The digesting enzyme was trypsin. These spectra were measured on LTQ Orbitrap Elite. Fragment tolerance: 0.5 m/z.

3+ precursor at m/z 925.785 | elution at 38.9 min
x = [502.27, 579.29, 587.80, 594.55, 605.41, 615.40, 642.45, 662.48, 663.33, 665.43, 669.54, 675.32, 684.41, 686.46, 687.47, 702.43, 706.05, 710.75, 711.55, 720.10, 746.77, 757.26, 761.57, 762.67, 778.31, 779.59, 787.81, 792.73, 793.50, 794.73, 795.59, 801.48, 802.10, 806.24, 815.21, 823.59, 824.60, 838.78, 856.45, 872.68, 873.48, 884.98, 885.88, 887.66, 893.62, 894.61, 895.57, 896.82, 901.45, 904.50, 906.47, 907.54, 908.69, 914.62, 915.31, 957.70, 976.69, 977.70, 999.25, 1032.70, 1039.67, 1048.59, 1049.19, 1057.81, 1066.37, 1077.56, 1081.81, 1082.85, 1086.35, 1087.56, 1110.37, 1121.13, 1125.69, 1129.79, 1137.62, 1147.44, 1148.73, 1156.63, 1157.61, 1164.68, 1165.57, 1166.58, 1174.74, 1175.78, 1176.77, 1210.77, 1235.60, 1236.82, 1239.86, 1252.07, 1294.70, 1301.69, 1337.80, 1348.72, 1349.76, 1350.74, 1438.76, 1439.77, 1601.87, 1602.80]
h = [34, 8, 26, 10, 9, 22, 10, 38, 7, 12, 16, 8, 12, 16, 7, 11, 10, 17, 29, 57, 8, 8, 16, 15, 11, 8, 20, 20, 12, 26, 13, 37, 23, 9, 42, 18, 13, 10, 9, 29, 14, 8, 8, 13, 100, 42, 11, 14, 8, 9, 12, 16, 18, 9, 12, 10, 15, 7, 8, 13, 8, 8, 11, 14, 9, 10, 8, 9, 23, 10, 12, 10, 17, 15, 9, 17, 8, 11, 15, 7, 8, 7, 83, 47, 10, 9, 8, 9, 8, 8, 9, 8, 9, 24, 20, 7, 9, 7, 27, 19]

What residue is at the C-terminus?
Arginine, symbol R.

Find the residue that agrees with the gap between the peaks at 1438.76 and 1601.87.
The match is tyrosine (Y): gap 163.11, residue mass 163.06.

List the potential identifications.
- PTVFAESHQQNQAYPTGGTVGSPFVR (near certain)

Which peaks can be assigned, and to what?
mz,ion
893.62,y25+++
1174.74,y12
720.10,b13++
1175.78,y12 isotope
662.48,y6
801.48,b14++
1601.87,b14
1086.35,b21++
1602.80,b14 isotope
1125.69,b10
761.57,y7
669.54,y13++
1129.79,b22++
976.69,y10
684.41,b12++
957.70,b18++
1438.76,b13
1337.80,y13
605.41,y5
1066.37,y20++
1239.86,y23++ or b11
999.25,b19-H2O++
1048.59,b20-H2O++
1439.77,b13 isotope
977.70,y10 isotope
663.33,y6 isotope